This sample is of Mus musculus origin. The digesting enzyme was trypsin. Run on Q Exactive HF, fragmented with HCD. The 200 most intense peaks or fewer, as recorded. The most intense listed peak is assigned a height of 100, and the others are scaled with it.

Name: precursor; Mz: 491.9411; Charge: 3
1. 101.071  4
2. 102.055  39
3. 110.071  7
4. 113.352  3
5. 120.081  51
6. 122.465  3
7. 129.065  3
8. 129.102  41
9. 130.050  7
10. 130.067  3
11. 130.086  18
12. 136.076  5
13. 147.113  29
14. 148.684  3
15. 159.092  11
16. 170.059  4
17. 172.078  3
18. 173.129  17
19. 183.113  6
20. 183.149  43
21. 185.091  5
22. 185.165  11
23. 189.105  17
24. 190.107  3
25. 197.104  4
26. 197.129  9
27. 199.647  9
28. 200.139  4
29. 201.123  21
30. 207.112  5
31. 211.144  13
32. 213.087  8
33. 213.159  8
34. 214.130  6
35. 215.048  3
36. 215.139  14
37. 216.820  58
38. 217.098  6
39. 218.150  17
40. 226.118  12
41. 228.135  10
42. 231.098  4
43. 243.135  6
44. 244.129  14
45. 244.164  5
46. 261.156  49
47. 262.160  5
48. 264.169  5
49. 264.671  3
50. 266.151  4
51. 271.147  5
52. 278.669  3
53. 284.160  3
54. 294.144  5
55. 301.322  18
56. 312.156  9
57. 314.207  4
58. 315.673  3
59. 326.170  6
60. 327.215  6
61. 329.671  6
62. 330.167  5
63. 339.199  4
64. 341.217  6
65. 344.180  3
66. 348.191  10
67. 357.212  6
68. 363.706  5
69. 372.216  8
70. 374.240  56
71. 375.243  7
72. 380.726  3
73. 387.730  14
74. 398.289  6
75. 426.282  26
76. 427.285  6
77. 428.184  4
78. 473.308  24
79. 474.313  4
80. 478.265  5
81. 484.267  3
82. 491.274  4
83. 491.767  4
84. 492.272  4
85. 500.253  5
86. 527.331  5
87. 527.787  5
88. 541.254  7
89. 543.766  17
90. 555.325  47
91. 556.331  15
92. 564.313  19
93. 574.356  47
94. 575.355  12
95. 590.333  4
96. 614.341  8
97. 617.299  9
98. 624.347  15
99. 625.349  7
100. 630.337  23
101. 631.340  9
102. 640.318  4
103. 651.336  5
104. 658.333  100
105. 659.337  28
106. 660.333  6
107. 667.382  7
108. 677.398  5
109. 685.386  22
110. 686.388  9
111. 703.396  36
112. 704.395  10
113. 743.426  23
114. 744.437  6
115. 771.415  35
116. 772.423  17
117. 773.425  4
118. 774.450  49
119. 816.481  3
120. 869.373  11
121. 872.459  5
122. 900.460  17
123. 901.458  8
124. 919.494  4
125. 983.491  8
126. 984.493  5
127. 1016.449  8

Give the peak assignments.
immonium E 102.055; y1-H2O 129.102; y1-NH3 130.086; y1 147.113; internal-TV-CO 173.129; internal-TV-H2O 183.113; internal-LV-CO 185.165; internal-CL-CO 189.105; internal-CL-CO isotope 190.107; b2-NH3 197.104; internal-LN-CO 200.139; internal-TV 201.123; internal-ET-H2O 213.087; internal-LV 213.159; b2 214.130; internal-LE-CO 215.139; internal-CL 217.098; internal-LN 228.135; internal-ET 231.098; internal-LE 243.135; y2-NH3 244.129; y2 261.156; y2 isotope 262.160; internal-ETV-H2O 312.156; internal-TVL 314.207; internal-LET-H2O 326.170; b3 327.215; b6 2+ 329.671; internal-ETV 330.167; internal-LET 344.180; y3-NH3 357.212; y3 374.240; y3 isotope 375.243; a4 398.289; b4 426.282; b4 isotope 427.285; y4 473.308; y4 isotope 474.313; a5 527.331; b5 555.325; b5 isotope 556.331; y5 574.356; y5 isotope 575.355; a6 630.337; a6 isotope 631.340; b6-H2O 640.318; b6 658.333; b6 isotope 659.337; y6-H2O 685.386; y6-H2O isotope 686.388; y6 703.396; y6 isotope 704.395; a7 743.426; b7 771.415; b7 isotope 772.423; b7 2nd isotope 773.425; y7 816.481; b8 900.460; b8 isotope 901.458; y8 919.494; b9-H2O 983.491; b9-H2O isotope 984.493

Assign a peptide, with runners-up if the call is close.
#1 GRLVECLETVLNK (confidence 0.99)

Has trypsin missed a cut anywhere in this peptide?
After R2; 1 in total.